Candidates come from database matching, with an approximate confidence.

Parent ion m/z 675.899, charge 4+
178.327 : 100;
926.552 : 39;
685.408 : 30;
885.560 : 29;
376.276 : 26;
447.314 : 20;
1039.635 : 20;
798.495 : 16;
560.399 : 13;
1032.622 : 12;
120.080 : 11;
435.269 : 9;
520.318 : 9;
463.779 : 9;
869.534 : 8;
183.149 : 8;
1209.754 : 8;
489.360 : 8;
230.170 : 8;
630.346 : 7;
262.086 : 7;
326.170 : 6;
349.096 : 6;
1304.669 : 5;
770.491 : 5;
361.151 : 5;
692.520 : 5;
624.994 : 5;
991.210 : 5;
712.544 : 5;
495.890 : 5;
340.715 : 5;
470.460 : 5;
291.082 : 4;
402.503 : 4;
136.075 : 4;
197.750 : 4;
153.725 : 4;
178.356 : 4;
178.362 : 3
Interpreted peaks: 120.08 -> imm. F; 230.17 -> whole tag; 262.09 -> int(TC[+57.0215]); 326.17 -> int(PID); 376.28 -> y(1); 447.31 -> y(2); 560.40 -> y(3); 685.41 -> b(5); 770.49 -> y(5)-H2O; 798.50 -> b(6); 869.53 -> b(7); 885.56 -> y(6); 926.55 -> b(8); 1032.62 -> y(7); 1039.64 -> b(9); 1209.75 -> b(11)
Best hit: [+229.1629]-LIN[+0.9840]GGIAGLIGVTC[+57.0215]VFPIDLAK[+229.1629]
Confidence: 95%
Modified residues: a TMT 6/10/11-plex tag on the N-terminus, deamidation on N3, carbamidomethylation on C14 and a TMT 6/10/11-plex tag on K22; Molecular formula: C119[13C]8H212N26[15N]2O33S; Backbone bonds with an ion: 11 of 21; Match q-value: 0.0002; From protein: Mitochondrial glutamate carrier 1 (SLC25A22, Q9H936); Residues: 12-33; Measured neutral mass: 2699.567 Da

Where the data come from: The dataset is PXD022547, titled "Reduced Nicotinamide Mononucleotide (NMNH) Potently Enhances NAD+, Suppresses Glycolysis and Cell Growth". The origin of the sample is Homo sapiens. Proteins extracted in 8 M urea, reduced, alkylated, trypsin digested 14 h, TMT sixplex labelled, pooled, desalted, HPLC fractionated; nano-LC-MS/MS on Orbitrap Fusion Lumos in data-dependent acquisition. Recorded for this sample: material: cultured cells. The protein sample was treated with trypsin for digestion. Run on Orbitrap Fusion Lumos, fragmented with HCD.